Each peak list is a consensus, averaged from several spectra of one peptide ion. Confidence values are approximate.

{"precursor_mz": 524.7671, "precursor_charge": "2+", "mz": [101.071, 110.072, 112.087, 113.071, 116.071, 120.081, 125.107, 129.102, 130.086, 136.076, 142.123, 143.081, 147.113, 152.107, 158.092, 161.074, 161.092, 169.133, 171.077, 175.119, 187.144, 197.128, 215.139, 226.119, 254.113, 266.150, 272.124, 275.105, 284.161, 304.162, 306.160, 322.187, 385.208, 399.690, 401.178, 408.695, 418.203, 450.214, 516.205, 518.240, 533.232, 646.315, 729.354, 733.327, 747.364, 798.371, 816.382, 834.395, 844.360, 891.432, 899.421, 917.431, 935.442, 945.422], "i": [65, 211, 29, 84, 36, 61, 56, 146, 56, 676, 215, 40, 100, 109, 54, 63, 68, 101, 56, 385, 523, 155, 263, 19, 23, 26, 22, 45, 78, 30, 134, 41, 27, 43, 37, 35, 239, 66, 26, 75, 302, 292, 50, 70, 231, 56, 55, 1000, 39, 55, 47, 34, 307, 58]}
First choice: LTSTLDNER
Estimated confidence: almost certain, 99%
Modified residues: none | Source protein: Sensor protein BasS (basS, P30844) | Residues: 136-144 | Order taken from the database: none
Ions assigned: y7+ 834.395, a2+ 187.144, y1+ 175.119, y8+ 935.442, y4+ 533.232, y5+ 646.315, b2+ 215.139, y3+ 418.203, y6+ 747.364, b2-H2O+ 197.128, b3-H2O+ 284.161, y7-H2O+ 816.382, y1-NH3+ 158.092, y6-H2O+ 729.354, y3-NH3+ 401.178, y7-H2O++ 408.695, y8-H2O+ 917.431, y2+ 304.162, imm(R-NH3) 112.087, b4-H2O+ 385.208, y4-NH3+ 516.205

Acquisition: The biological material was derived from Escherichia coli. For these spectra the fragmentation method was HCD.